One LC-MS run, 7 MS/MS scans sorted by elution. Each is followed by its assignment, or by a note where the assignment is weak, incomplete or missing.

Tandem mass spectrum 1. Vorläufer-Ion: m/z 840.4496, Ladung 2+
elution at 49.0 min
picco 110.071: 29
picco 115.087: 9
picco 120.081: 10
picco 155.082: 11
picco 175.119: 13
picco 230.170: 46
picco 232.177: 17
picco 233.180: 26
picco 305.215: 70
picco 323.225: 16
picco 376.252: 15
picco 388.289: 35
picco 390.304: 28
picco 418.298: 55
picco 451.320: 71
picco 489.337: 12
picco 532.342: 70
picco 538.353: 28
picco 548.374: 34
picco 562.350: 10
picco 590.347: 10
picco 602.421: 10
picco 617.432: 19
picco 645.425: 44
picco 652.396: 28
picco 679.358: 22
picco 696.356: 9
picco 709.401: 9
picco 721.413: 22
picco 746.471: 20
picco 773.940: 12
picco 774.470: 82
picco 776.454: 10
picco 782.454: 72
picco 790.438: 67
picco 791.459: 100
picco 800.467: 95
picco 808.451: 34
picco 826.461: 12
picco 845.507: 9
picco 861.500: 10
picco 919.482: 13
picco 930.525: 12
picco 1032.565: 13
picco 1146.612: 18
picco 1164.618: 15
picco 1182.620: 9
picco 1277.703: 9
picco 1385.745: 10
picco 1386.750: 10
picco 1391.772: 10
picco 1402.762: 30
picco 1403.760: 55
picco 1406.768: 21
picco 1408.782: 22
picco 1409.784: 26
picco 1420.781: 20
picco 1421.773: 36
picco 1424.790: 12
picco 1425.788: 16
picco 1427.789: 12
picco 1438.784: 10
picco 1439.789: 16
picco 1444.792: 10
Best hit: (+304.21)-LNLESS(+79.97)NSK(+304.21) - firm
PTMs: a TMTpro tag on the N-terminus, phosphorylation on S6 and a TMTpro tag on K9; Order not fixed by the main ion series: none
Peak assignments:
ion	m/z
whole tag	305.215
a1	390.304
b1	418.298
y1	451.320
b2	532.342
y2	538.353
a3	617.432
b3	645.425
y3	652.396
y4-H3PO4	721.413
a4	746.471
b4	774.470
parent-H3PO4^2	791.459
y5-H3PO4	808.451
b5	861.500
b6-H3PO4	930.525
y8-H3PO4	1164.618

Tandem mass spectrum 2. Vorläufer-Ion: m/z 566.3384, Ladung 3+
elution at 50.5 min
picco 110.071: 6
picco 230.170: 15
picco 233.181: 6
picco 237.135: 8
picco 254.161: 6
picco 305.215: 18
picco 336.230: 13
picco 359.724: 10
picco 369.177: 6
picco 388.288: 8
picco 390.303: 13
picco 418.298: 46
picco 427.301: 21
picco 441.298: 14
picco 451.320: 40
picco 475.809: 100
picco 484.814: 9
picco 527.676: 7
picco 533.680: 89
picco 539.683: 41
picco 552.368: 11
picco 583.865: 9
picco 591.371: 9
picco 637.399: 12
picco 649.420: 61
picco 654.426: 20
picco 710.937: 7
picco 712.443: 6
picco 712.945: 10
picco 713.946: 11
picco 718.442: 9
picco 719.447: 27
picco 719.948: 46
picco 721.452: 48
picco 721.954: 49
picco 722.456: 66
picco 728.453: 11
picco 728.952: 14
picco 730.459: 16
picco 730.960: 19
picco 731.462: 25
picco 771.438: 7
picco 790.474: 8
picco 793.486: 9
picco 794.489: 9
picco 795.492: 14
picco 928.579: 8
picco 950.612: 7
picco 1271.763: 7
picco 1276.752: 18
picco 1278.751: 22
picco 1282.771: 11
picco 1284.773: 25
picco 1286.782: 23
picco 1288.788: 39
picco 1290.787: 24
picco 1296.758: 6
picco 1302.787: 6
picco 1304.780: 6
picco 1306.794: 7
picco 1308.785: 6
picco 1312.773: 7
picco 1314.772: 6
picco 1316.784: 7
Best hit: (+304.21)-IPRPLS(+79.97)PTK(+304.21) - firm
PTMs: a TMTpro tag on the N-terminus, phosphorylation on S6 and a TMTpro tag on K9; Order not fixed by the main ion series: P2-R3, P4-L5
Peak assignments:
ion	m/z
whole tag	305.215
b3^2	336.230
y4-H3PO4^2	359.724
a1	390.303
b1	418.298
b5^2	441.298
y1	451.320
b6-H3PO4^2	475.809
parent-H3PO4^3	533.680
y2	552.368
y8-H3PO4^2	591.371
y3	649.420
b3-NH3	654.426
y4-H3PO4	718.442
y6-H3PO4	928.579
b6-H3PO4	950.612

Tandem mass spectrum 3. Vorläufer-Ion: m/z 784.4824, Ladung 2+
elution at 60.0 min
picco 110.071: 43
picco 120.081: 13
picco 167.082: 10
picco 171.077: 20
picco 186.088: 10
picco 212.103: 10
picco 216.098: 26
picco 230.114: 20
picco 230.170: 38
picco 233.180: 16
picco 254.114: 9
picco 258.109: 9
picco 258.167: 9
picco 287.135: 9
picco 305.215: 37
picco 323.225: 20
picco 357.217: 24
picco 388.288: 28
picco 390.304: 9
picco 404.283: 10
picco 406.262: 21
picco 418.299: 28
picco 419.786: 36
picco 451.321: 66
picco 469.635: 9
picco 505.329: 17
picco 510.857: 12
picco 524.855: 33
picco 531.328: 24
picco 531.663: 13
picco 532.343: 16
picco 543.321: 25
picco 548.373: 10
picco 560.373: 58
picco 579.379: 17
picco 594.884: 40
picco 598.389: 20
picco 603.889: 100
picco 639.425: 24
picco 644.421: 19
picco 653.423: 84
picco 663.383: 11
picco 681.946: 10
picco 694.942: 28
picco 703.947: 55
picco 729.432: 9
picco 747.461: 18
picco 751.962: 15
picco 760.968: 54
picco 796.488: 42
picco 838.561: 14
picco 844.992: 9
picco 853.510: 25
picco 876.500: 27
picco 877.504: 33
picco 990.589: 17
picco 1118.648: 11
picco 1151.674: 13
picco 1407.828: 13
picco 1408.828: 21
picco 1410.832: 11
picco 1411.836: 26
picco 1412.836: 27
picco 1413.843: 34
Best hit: (+304.21)-ISLEEQLK(+304.21) - good
PTMs: a TMTpro tag on the N-terminus and a TMTpro tag on K8; Order not fixed by the main ion series: L3-E4, Q6-L7
Peak assignments:
ion	m/z
whole tag	305.215
a1	390.304
b1	418.299
y1	451.321
b2	505.329
b4	747.461
b5	876.500

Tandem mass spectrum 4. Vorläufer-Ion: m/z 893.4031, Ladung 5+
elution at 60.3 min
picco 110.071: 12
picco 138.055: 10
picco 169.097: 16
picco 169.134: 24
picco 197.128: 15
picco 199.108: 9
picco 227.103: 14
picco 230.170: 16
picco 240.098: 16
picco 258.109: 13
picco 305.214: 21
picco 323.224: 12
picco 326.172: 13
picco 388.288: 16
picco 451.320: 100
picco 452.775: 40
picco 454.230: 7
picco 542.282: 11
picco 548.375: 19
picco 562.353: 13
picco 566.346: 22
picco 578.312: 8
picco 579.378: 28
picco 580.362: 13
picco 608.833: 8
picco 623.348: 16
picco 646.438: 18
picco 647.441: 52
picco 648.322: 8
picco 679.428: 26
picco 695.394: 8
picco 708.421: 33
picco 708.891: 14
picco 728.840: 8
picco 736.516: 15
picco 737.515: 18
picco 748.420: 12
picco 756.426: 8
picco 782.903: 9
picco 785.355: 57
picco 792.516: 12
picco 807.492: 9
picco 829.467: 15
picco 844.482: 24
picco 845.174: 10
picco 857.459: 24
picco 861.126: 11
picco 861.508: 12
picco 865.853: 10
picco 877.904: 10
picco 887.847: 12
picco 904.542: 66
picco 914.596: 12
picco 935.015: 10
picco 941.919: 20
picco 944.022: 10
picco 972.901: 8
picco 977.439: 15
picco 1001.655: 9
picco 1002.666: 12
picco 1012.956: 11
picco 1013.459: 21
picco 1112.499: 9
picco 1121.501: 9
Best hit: (+304.21)-NGFPHPEPDC(+57.02)NPSEAASEES(+79.97)NS(+79.97)EIEQEIPVEQK(+304.21) - tentative; alternatively (+304.21)-NGFPHPEPDC(+57.02)NPSEAAS(+79.97)EES(+79.97)NSEIEQEIPVEQK(+304.21) - speculative; alternatively (+304.21)-NGFPHPEPDC(+57.02)NPSEAAS(+79.97)EESNS(+79.97)EIEQEIPVEQK(+304.21) - speculative
The doubt is over which residue is modified.
Peak assignments under the best match:
ion	m/z
imm H	110.071
internal PV-CO	169.134
internal PV	197.128
internal PE-CO	199.108
internal PE	227.103
internal EQ-H2O	240.098
internal EQ	258.109
whole tag	305.214
internal PVE	326.172
y1	451.320
y5^2	452.775
internal PVEQ	454.230
b7^2	542.282
y2-NH3	562.353
y2	579.378
b3	623.348
b9^2	648.322
y3	708.421
b11^2	785.355
y4	807.492
a5	829.467
b5	857.459
y5	904.542
b14^2	941.919
b15^2	977.439
b16^2	1012.956
b16^2 M+1	1013.459

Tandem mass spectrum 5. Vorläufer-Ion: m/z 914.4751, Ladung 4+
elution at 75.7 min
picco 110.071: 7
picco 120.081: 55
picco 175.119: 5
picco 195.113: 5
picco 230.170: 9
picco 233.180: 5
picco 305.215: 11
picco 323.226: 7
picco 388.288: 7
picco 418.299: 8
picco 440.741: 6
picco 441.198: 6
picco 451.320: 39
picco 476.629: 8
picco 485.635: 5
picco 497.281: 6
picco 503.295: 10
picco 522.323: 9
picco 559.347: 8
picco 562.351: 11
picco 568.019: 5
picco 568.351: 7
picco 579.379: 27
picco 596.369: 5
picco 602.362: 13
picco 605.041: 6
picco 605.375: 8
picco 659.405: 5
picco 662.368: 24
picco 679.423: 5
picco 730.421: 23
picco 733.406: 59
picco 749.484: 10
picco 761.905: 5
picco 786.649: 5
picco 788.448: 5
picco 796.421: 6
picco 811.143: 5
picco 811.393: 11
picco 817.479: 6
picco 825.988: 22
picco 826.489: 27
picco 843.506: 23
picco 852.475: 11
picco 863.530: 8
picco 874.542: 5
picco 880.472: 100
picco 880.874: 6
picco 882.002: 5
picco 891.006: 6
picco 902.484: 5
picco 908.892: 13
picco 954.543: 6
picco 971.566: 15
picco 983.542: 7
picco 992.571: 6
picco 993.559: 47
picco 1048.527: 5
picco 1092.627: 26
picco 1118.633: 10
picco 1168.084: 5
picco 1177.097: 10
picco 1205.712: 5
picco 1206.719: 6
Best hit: (+304.21)-LEDAFIVISDS(+79.97)DGEEPK(+304.21)EENGLQK(+304.21) - tentative; alternatively (+304.21)-LEDAFIVIS(+79.97)DSDGEEPK(+304.21)EENGLQK(+304.21) - tentative
The doubt is over which residue is modified.
Peak assignments under the best match:
ion	m/z
imm F	120.081
whole tag	305.215
b1	418.299
y1	451.320
y2-NH3	562.351
y2	579.379
internal EPK(+304.21)	659.405
b3	662.368
b4	733.406
y4	749.484
internal EEPK(+304.21)	788.448
y9-NH3^2	817.479
y9^2	825.988
y9^2 M+1	826.489
a5	852.475
y5	863.530
b5	880.472
y10-NH3^2	882.002
y12^2	983.542
y6	992.571
b6	993.559
b7	1092.627
b8	1205.712
b8 M+1	1206.719

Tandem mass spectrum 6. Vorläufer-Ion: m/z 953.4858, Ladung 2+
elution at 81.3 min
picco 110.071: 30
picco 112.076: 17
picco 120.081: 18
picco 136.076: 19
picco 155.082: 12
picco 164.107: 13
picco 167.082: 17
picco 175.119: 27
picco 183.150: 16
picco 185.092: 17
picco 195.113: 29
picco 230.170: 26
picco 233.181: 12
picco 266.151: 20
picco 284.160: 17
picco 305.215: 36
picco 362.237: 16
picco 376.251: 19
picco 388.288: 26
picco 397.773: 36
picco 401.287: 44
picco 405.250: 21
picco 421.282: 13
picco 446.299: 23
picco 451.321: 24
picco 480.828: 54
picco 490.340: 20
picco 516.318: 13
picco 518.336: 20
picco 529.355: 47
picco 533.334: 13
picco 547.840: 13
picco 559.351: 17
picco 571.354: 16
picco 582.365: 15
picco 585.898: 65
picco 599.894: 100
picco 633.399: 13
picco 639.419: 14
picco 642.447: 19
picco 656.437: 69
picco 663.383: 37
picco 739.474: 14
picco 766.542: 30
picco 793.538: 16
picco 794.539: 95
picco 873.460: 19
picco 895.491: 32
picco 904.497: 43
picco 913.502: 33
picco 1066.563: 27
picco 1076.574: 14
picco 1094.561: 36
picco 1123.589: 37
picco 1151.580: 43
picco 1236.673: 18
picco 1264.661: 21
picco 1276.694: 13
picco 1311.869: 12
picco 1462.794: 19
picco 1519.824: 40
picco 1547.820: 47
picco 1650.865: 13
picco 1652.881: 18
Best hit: (+304.21)-ASS(+79.97)SLGLQDFDLLR - fair; alternatively (+304.21)-AS(+79.97)SSLGLQDFDLLR - speculative
The doubt is over which residue is modified.
Peak assignments under the best match:
ion	m/z
imm F	120.081
y1	175.119
whole tag	305.215
b1	376.251
y3	401.287
y4	516.318
y5	663.383
parent-H3PO4^2	904.497
y9	1076.574
y11	1276.694

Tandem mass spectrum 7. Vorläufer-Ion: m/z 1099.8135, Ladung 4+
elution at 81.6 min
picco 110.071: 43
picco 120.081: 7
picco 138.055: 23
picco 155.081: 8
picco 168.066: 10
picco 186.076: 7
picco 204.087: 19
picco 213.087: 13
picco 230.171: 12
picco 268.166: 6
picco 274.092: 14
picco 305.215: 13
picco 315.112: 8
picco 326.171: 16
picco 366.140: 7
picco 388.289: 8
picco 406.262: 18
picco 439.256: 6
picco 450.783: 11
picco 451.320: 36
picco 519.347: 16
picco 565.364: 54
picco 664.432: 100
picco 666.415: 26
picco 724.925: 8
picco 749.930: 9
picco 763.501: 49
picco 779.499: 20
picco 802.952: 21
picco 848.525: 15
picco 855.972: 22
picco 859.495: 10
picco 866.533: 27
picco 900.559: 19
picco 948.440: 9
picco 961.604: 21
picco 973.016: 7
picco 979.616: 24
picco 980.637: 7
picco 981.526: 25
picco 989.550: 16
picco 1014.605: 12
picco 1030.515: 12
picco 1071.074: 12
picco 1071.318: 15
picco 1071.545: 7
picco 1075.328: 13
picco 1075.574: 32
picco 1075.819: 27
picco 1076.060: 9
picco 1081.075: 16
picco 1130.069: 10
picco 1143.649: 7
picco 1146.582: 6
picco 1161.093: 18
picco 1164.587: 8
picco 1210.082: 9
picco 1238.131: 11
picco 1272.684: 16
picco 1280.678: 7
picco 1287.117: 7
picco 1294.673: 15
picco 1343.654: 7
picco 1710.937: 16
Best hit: (+304.21)-TLFLSIPESRSS(+79.97)IEDAQC(+57.02)PGLPDLIEENHVVNK(+304.21) - tentative; alternatively (+304.21)-TLFLSIPESRS(+79.97)SIEDAQC(+57.02)PGLPDLIEENHVVNK(+304.21) - speculative; alternatively (+304.21)-TLFLSIPES(+79.97)RSSIEDAQC(+57.02)PGLPDLIEENHVVNK(+304.21) - speculative
The doubt is over which residue is modified.
Peak assignments under the best match:
ion	m/z
imm H	110.071
imm F	120.081
internal PG	155.081
internal PD	213.087
internal PGL	268.166
whole tag	305.215
internal C(+57.02)PG	315.112
internal LPD	326.171
b1	406.262
internal LPDL	439.256
y5^2	450.783
y1	451.320
b2	519.347
y2	565.364
y3	664.432
b3	666.415
b10^2	724.925
y10^2	749.930
y4	763.501
b4	779.499
b12-H3PO4^2	802.952
b5-H2O	848.525
y12^2	855.972
b13-H3PO4^2	859.495
b5	866.533
y5	900.559
b6-H2O	961.604
b6	979.616
b15-H3PO4^2	981.526
y15^2	989.550
y6	1014.605
b15^2	1030.515
parent-H3PO4^4	1075.328
parent-H3PO4^4 M+1	1075.574
parent-H3PO4^4 M+2	1075.819
b17-H3PO4^2	1081.075
b17^2	1130.069
y7	1143.649
b18-H3PO4^2	1161.093
b18^2	1210.082
b20-H3PO4^2	1238.131
y8	1272.684
b20^2	1287.117
b21-H3PO4^2	1294.673
b21^2	1343.654
y12	1710.937

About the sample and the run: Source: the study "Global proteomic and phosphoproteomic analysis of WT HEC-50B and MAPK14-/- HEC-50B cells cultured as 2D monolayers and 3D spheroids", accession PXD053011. This one is from Homo sapiens. Recorded for this sample: strain: HEC-50B; material: cells; time: 12 days culture; extract: phosphopeptides (Fe-NTA enrichment); mixed conditions: wild type and MAPK14 knockout, 2D monolayer and 3D spheroid; fraction: 4. Proteins were digested with trypsin. Note that the data were acquired on Orbitrap Exploris 480 with HCD fragmentation.